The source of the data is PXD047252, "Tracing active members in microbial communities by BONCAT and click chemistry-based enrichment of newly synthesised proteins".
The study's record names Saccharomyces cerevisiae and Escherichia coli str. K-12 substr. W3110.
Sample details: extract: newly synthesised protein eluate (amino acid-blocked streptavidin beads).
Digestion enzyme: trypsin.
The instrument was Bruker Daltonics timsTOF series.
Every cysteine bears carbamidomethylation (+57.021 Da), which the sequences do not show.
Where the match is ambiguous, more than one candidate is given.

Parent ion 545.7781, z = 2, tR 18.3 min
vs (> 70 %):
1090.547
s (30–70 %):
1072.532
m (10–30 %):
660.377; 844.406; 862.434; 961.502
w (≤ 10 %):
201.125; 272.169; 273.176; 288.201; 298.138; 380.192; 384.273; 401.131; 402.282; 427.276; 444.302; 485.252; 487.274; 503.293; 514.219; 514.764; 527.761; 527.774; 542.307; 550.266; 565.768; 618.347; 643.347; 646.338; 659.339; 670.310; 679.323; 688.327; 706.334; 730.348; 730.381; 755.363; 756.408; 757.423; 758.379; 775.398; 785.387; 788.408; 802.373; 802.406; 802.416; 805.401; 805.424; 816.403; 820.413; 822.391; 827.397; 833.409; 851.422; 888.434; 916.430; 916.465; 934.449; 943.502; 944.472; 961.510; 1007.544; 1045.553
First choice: EVSDTDIRR
Probability correct: 99%
Other possibilities: n/a
Chemical formula: C43H75N15O18
Intensity explained: 55%
Bonds covered: 6 of 8
Protein's organism: Escherichia coli
Residues whose order the peaks leave open: T5-D6, I7-R8
Labelled peaks: 201.125 a(2); 298.138 b(3)-H2O; 427.276 y(3)-NH3; 444.302 y(3); 514.219 b(5)-H2O; 542.307 y(4)-NH3; 643.347 y(5)-NH3; 660.377 y(5); 758.379 y(6)-NH3; 775.398 y(6); 862.434 y(7); 888.434 a(8); 916.430 b(8); 943.502 y(8)-H2O; 944.472 y(8)-NH3; 961.510 y(8); 1090.547 precursor